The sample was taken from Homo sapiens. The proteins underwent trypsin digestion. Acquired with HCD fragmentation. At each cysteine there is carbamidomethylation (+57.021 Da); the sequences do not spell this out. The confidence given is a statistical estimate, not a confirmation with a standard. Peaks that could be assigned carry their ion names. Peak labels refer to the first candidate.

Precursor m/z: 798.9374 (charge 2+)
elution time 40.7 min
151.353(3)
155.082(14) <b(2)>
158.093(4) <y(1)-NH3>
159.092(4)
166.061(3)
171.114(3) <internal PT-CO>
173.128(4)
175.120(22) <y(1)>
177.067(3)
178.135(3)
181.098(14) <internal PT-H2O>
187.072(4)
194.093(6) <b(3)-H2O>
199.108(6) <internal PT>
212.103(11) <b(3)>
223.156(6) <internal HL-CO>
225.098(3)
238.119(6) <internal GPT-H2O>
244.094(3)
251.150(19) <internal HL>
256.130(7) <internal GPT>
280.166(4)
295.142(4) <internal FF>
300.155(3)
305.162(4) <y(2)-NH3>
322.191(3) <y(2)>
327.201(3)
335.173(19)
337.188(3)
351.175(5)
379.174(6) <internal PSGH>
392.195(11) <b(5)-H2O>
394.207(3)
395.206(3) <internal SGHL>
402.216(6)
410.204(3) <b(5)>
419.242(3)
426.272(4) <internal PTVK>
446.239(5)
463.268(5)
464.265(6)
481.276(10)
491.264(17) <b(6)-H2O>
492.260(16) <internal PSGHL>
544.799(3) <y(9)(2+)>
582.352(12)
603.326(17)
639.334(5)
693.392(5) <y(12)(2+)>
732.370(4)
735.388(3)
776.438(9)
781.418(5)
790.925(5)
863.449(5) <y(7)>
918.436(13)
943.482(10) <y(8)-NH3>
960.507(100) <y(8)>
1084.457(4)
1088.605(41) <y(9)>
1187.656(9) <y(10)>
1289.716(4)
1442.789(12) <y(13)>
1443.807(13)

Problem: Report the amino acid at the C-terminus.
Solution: R, arginine.

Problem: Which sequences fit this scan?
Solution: {"GPGPTVKPSGHLFFR": 0.99}

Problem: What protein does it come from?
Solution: BRO1 domain-containing protein BROX (BROX, Q5VW32), residues 296 to 310.

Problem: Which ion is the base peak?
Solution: m/z 960.507 is labelled y(8), which refers to the last 8 residues (PSGHLFFR), charge 1+.

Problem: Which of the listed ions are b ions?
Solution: b2, b3 and b5.